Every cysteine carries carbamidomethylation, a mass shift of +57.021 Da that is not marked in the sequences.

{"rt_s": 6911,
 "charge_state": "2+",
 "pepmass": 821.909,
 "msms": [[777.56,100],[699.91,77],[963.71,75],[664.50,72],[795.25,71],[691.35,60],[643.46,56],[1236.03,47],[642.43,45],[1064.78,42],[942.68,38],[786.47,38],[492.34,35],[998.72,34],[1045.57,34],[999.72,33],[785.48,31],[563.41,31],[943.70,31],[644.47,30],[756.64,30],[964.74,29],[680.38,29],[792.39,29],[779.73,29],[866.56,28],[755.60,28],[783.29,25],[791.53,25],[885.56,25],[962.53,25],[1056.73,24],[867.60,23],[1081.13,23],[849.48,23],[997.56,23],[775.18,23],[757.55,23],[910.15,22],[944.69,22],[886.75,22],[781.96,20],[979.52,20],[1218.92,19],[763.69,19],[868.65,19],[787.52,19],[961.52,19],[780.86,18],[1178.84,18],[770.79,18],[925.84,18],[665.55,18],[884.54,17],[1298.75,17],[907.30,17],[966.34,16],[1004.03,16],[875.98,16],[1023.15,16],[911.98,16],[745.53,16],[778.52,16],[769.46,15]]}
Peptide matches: {"DEYGNTWLTAFVVK": "confident"}
PTMs: none
Molecular formula: C77H111N17O23
Monoisotopic mass: 1641.8039 Da
Share of listed intensity explained: 35%
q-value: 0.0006
From protein: Alpha-2-macroglobulin like 1 (A2ML1, A0A8V0ZQ48)
Taxon: Gallus gallus
Observed mass: 1641.803 Da
Stretches of unproven order: D1-E2, Y3-G4, V12-K14
Explained peaks: y4 492.34; y5 563.41; y6 664.50; y6 13C 665.55; b6 680.38; y12(2+) 699.91; y7 777.56; y7 13C 778.52; b7-NH3 849.48; b7 866.56; b8-H2O 961.52; b8-NH3 962.53; y8 963.71; y8 13C 964.74; b8 979.52; y9 1064.78; y10 1178.84; b11 1298.75

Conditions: Organism of origin: Gallus gallus. Experimental condition: strain: Lohmann Tradition laying hens; material: egg vitelline membrane; time: 0 days (freshly laid); treatment: none (freshly laid). Protein cleavage by trypsin. These spectra were measured on LTQ Orbitrap Velos. The fragment scans are low resolution (about ±0.5 m/z).